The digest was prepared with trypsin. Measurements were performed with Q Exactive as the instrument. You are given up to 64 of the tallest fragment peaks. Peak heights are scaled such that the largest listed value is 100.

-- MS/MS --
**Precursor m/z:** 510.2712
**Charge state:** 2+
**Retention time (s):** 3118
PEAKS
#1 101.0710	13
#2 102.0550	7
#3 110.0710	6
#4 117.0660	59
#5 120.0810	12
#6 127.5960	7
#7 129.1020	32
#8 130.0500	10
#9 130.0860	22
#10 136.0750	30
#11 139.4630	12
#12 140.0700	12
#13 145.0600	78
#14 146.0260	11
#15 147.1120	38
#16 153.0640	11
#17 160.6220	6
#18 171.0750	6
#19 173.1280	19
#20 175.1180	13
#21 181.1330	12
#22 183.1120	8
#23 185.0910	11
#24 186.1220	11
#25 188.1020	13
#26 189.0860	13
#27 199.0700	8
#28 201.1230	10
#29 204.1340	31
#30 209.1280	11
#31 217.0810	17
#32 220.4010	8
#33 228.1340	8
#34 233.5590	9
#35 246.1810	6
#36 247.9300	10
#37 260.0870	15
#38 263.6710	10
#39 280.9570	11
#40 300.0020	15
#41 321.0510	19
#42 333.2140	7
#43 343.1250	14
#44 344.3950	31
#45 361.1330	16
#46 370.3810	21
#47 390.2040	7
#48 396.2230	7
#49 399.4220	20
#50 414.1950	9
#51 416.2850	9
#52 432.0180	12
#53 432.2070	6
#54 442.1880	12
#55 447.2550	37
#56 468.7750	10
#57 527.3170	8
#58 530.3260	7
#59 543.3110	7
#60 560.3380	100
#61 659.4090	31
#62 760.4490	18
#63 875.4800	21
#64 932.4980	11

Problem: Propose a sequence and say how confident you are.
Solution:
1) SGDTVLNSVK (99%)

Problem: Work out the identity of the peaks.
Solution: 117.0660 = a2; 129.1020 = y1-H2O; 130.0860 = y1-NH3; 145.0600 = b2; 147.1120 = y1; 173.1280 = int TV-CO; 183.1120 = int TV-H2O; 189.0860 = int DT-CO; 199.0700 = int DT-H2O; 201.1230 = int TV; 217.0810 = int DT; 228.1340 = int LN; 246.1810 = y2; 260.0870 = b3; 333.2140 = y3; 343.1250 = b4-H2O; 361.1330 = b4; 442.1880 = b5-H2O; 447.2550 = y4; 543.3110 = y5-NH3; 560.3380 = y5; 659.4090 = y6; 760.4490 = y7; 875.4800 = y8; 932.4980 = y9

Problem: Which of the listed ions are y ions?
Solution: y1, y2, y3, y4, y5, y6, y7, y8 and y9.

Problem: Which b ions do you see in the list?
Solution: b2, b3 and b4.

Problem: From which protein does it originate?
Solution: Elongation factor G (fusA, P0A6N0, Escherichia coli), residues 345 to 354.